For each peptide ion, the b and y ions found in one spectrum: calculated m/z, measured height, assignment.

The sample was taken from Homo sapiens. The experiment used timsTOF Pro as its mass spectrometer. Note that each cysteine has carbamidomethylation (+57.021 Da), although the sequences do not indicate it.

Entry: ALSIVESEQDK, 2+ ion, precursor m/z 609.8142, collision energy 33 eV
262.1397/4343(y2) 272.1605/7104(b3) 390.1983/4013(y3) 519.2409/6708(y4) 606.2729/4343(y5)
735.3156/8944(y6) 834.3840/9999(y7) 947.4680/2697(y8) 1034.5000/3156(y9)

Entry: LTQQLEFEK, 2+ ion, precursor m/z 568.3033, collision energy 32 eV
423.2238/8944(y3) 552.2664/9999(y4) 584.3402/5683(b5) 665.3505/5683(y5) 793.4091/9369(y6)
921.4677/8944(y7) 1022.5153/6313(y8)

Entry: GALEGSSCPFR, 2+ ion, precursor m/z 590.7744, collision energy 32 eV
419.2401/2292(y3) 666.3028/6240(y5) 753.3348/4650(y6) 810.3563/9555(y7) 939.3989/9999(y8)
1052.4829/573(y9)

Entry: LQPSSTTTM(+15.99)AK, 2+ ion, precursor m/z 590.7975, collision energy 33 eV
466.2330/2500(y4) 567.2807/2093(y5) 614.3144/1999(b6) 755.3604/1937(y7) 842.3924/9999(y8)
939.4452/5781(y9)

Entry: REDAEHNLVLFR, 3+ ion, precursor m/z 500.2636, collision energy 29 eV
401.1779/3979(b3) 426.6834/4592(b7^2+) 435.2714/7548(y3) 449.7665/7856(y7^2+) 472.2150/6376(b4)
483.2254/4082(b8^2+) 532.7596/3877(b9^2+) 534.3398/7245(y4) 601.2576/8212(b5) 647.4239/9999(y5)
738.3165/2856(b6) 761.4669/7499(y6) 852.3595/3418(b7) 898.5258/2397(y7)

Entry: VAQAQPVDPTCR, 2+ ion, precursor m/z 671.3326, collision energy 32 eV
299.1714/5126(b3) 370.2085/7280(b4) 498.2671/6454(b5) 533.2501/9999(y4) 595.3198/3481(b6)
648.2770/4177(y5) 747.3454/4873(y6) 809.4152/4367(b8) 844.3982/8925(y7) 906.4680/5063(b9)
972.4567/5698(y8) 1043.4939/4177(y9) 1171.5525/4936(y10)

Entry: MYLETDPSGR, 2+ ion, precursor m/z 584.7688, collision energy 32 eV
295.1111/6513(b2) 319.1725/2522(y3) 408.1952/2226(b3) 416.2252/8529(y4) 531.2521/2563(y5)
537.2377/3444(b4) 632.2998/9999(y6) 761.3424/4201(y7) 874.4265/2395(y8) 1037.4899/2522(y9)